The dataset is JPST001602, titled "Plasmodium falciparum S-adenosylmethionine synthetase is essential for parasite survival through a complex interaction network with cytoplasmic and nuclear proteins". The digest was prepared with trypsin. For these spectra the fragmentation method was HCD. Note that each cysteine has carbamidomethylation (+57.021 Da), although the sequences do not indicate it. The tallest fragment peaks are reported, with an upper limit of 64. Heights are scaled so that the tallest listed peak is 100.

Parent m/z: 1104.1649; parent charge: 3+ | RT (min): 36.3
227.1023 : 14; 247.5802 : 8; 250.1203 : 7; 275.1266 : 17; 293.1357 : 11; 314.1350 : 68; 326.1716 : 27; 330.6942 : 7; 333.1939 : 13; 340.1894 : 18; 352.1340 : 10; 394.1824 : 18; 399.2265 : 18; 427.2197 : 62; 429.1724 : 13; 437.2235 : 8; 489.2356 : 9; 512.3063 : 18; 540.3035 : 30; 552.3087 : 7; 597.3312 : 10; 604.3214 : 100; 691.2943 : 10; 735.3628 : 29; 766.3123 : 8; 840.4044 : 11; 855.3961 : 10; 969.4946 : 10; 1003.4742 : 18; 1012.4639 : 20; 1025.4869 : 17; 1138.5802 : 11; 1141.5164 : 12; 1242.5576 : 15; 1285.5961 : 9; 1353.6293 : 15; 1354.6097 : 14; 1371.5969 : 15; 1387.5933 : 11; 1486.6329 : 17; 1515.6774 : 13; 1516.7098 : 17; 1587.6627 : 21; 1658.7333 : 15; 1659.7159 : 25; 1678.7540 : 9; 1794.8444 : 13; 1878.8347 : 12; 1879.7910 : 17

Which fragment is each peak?
y(2) +HH: 293.1357
y(3) +T: 394.1824
y(5) +PL: 604.3214
y(6) +M: 735.3628
y(8) +NY: 1012.4639
y(9) +E: 1141.5164
y(10) +T: 1242.5576
y(11) +E: 1371.5969
y(12) +D: 1486.6329
y(13) +T: 1587.6627
y(14) +A: 1658.7333
b(3) +SPE: 314.1350
b(4) +L: 427.2197
b(5) +I: 540.3035
b(6) +G: 597.3312
b(9) +AGD: 840.4044
b(11) +QG: 1025.4869
b(12) +I: 1138.5802
b(13) +M[Oxidation]: 1285.5961
y(2)-H2O: 275.1266
a(4): 399.2265
a(5): 512.3063
int. PE: 227.1023
int. PEL: 340.1894
int. M[Oxidation]FG: 352.1340

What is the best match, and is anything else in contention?
- SPELIGAGDQGIM[Oxidation]FGYATDETENYMPLTHH: 0.99

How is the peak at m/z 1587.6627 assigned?
The annotation at m/z 1587.6627 is y(13), which stands for the last 13 residues (TDETENYMPLTHH), charge 1+.

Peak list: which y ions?
y2, y3, y5, y6, y8, y9, y10, y11, y12, y13 and y14.

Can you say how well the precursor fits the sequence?
m/z calculated: 1104.1604. Resulting error: +4.1 ppm.